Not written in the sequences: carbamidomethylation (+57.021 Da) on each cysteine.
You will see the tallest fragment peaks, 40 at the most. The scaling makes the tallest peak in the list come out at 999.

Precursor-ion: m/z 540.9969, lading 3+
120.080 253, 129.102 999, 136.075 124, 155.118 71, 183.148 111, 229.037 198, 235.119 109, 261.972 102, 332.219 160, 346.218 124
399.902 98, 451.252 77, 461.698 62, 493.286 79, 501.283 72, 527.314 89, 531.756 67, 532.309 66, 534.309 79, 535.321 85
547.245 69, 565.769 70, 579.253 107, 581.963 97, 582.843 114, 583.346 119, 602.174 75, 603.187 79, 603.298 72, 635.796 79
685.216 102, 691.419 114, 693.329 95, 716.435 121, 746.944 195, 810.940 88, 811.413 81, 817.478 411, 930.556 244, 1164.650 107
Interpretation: KKSIPHITSDRLLI, probability 99%
Formula: C73H129N21O20
Precursor mass error: -2.1 ppm
Matched intensity: 50%
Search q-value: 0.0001
Taxon: Homo sapiens
Precursor neutral mass: 1619.969 Da
Stretches of unproven order: S3-I4, S9-I14
Matched peaks: 129.102 b2^2+; 235.119 int(PH); 346.218 b6^2+; 534.309 y9^2+; 535.321 precursor-NH3^3+; 582.843 y10^2+; 583.346 y10^2+ 13C; 691.419 b6; 716.435 y6; 746.944 y13^2+; 817.478 y7; 930.556 y8

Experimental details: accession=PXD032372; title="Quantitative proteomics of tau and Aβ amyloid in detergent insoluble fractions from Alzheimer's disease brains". The sample was taken from Homo sapiens. The sample: material: frontal cortex; clinical group: Alzheimer's disease. Enzyme used for proteolysis: Lys-N. Acquired on Orbitrap Eclipse with HCD.